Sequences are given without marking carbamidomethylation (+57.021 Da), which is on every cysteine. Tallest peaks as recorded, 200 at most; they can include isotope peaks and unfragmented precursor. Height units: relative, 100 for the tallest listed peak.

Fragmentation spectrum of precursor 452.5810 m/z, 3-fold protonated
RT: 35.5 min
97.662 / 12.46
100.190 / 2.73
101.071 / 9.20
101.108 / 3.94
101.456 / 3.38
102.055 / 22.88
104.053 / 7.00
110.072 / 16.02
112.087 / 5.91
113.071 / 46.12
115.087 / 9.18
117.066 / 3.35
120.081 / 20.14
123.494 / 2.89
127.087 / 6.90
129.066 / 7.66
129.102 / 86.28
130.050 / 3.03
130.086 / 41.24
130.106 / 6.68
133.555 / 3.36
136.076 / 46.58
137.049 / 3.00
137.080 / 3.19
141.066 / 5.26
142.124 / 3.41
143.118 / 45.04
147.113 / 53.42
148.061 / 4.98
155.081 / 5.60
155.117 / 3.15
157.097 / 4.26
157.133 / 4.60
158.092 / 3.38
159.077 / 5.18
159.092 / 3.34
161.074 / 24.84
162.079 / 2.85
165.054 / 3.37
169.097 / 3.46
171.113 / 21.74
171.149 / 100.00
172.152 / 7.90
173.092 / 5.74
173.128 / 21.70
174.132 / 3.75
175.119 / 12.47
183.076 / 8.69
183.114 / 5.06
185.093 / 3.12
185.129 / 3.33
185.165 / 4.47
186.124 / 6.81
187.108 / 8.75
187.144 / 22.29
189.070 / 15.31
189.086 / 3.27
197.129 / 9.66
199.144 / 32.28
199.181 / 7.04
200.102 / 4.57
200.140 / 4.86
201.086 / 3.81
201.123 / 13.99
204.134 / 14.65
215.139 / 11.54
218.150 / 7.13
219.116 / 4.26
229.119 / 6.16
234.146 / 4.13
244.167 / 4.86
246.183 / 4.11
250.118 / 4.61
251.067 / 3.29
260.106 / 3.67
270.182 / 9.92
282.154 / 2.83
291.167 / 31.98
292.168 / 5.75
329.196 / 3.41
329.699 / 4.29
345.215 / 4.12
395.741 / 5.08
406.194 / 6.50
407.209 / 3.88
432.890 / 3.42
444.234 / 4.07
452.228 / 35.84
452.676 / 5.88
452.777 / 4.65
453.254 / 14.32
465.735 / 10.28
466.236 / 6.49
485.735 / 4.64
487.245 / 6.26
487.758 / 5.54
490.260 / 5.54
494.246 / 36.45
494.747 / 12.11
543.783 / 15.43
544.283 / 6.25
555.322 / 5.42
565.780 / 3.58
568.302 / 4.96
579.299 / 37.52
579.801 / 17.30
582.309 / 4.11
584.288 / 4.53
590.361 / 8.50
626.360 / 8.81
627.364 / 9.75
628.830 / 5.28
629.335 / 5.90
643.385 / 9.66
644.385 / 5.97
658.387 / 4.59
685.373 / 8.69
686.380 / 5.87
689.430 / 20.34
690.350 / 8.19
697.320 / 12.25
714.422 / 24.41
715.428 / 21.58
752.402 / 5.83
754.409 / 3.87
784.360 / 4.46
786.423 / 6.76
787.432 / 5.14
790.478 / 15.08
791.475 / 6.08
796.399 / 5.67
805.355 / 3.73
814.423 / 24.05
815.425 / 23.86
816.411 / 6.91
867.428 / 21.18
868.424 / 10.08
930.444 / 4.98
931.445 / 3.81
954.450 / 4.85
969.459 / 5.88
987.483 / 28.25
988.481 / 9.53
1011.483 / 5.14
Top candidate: VVAVGPGRVDDSGK
Reliability: 99%
Modifications: none
Formula: C57H98N18O20
Theoretical neutral mass: 1354.7205 Da
Bonds covered: 9 of 13
Order taken from the database: P6-D10
Matched peaks:
- 147.113: y1
- 204.134: y2
- 291.167: y3
- 406.194: y4
- 465.735: y9++
- 987.483: y10
- 494.246: y10++
- 543.783: y11++
- 579.299: y12++
- 628.830: y13++
- 199.144: b2
- 270.182: b3
- 129.102: y1-H2O
- 130.086: y1-NH3
- 186.124: y2-H2O
- 187.108: y2-NH3
- 485.735: y10-NH3++
- 171.149: a2
- 101.108: imm. K
- 112.087: imm. R-NH3
- 130.106: y1-H2O isotope
- 172.152: a2 isotope
- 292.168: y3 isotope
- 466.236: y9++ isotope
- 494.747: y10++ isotope
- 544.283: y11++ isotope
- 579.801: y12++ isotope
- 629.335: y13++ isotope
- 988.481: y10 isotope

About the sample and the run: Sample details: organism: Homo sapiens; material: dental calculus (archaeological). Proteins were proteolysed with trypsin. Spectra were recorded on Q Exactive Plus using HCD fragmentation.